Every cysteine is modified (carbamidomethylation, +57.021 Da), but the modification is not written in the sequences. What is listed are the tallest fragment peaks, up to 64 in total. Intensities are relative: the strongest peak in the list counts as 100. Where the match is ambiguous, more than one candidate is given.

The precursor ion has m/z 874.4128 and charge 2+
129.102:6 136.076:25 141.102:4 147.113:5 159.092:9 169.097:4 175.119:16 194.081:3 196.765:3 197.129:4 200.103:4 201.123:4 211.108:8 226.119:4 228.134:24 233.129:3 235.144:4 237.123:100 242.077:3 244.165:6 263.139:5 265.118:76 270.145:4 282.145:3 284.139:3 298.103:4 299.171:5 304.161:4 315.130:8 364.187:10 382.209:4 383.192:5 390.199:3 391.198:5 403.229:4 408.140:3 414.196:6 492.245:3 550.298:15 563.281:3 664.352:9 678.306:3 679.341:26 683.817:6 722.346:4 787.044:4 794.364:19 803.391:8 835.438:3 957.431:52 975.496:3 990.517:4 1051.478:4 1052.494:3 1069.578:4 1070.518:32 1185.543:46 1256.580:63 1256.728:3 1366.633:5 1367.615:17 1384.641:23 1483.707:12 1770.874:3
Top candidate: TYVQADIYDEFVER
Conf.: 99%
Mass error: +0.6 ppm
Matched intensity: 82%
Cleavages seen: 12 of 13
Source protein: aldehyde dehydrogenase (NAD(+)) (LOC127367446, A0A8C4I7D7)
Position in protein: 362-375
Taxon: Dicentrarchus labrax
Measured neutral mass: 1746.811 Da
Assignments: 175.119: y1, 304.161: y2, 403.229: y3, 550.298: y4, 679.341: y5, 794.364: y6, 957.431: y7, 1070.518: y8, 1185.543: y9, 1256.580: y10, 1384.641: y11, 1483.707: y12, 265.118: b2, 364.187: b3, 492.245: b4, 563.281: b5, 678.306: b6, 1366.633: y11-18, 1367.615: y11-17, 683.817: y11-18^2+, 1051.478: b9-18, 237.123: a2, 200.103: internal QA, 228.134: internal VQ, 235.144: internal YV-28, 263.139: internal YV, 299.171: internal VQA, 315.130: internal QAD, 391.198: internal YVQ, 408.140: internal YDE, 414.196: internal VQAD, 136.076: Imm-Y

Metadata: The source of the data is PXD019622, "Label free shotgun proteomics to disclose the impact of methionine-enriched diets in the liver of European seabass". Origin (species): Dicentrarchus labrax. The sample: material: liver; time: 85 days of feeding. The proteins underwent trypsin digestion. Instrument used: Q Exactive.